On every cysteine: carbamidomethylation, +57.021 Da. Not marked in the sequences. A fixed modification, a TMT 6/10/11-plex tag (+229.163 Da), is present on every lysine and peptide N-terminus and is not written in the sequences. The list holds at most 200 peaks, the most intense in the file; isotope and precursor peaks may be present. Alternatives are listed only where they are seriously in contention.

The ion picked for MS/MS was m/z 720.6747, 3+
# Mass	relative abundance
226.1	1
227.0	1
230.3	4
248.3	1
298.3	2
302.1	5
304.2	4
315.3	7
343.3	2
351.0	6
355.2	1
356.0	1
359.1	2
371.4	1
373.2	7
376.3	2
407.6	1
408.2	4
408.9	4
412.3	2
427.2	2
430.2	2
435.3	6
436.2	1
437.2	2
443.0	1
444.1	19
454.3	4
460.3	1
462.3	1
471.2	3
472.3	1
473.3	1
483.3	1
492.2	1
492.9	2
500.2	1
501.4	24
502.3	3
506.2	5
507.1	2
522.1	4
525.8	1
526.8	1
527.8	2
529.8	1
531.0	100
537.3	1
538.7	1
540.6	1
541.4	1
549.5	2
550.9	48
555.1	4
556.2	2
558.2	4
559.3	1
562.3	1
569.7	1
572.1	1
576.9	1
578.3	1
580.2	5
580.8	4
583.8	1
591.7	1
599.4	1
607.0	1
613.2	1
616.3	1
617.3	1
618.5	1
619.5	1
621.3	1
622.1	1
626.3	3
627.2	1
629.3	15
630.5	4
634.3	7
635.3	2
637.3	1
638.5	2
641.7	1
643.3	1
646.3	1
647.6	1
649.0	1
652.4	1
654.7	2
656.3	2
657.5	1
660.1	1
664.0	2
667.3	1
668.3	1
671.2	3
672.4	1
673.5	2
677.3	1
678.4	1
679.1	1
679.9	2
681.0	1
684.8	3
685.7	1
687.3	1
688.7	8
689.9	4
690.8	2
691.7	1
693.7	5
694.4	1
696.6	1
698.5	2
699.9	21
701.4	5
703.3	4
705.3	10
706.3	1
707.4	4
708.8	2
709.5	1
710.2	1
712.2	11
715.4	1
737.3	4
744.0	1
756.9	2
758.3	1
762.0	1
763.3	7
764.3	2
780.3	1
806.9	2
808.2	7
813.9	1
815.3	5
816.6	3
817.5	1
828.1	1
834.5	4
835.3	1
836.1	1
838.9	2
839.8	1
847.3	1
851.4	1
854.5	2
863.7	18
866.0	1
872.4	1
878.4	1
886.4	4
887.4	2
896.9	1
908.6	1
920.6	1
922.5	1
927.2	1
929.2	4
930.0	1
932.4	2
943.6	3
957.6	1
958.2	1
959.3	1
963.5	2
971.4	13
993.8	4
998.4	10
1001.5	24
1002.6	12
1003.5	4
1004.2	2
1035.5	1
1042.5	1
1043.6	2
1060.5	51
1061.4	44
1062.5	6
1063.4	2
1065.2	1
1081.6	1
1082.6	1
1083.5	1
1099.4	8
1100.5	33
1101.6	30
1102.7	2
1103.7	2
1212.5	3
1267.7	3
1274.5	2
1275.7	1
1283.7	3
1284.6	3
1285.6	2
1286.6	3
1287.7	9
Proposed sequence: EAAGAADADVPEAEQAMER
Probability: 0.99
PTMs: only the fixed ones | Chemical formula: C85[13C]4H143N24[15N]O35S | Monoisotopic mass: 2159.0004 Da | Precursor error: +0.9 ppm | Explained intensity: 50% | Bonds covered: 12 of 18 | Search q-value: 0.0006 | Species: Paratrimastix pyriformis | Order not fixed by the main ion series: E1-G4, A6-D7, P11-E12, E18-R19
Matched peaks:
304.2 y2
435.3 y3
436.2 y3 M+1
501.4 b9^2+ or b3
506.2 y4
507.1 y4 M+1
531.0 y9^2+
550.9 b10^2+
558.2 b4
559.3 b4 M+1
580.2 y10^2+
629.3 b5
630.5 b5 M+1
634.3 y5
635.3 y5 M+1
763.3 y6
764.3 y6 M+1
815.3 b7
834.5 y7
835.3 y7 M+1
863.7 b16^2+
886.4 b8
887.4 b8 M+1
1001.5 b9
1002.6 b9 M+1
1060.5 y9
1061.4 y9 M+1
1100.5 b10

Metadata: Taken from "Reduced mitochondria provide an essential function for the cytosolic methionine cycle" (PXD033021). Sample source (organism): Paratrimastix pyriformis. Recorded for this sample: material: cells; tmt channels: differential centrifugation subcellular fractions (LOPIT). Digestion of the proteins employed trypsin. How were the spectra acquired? On Orbitrap Fusion, using CID. The fragment scans are low resolution (about ±0.5 m/z).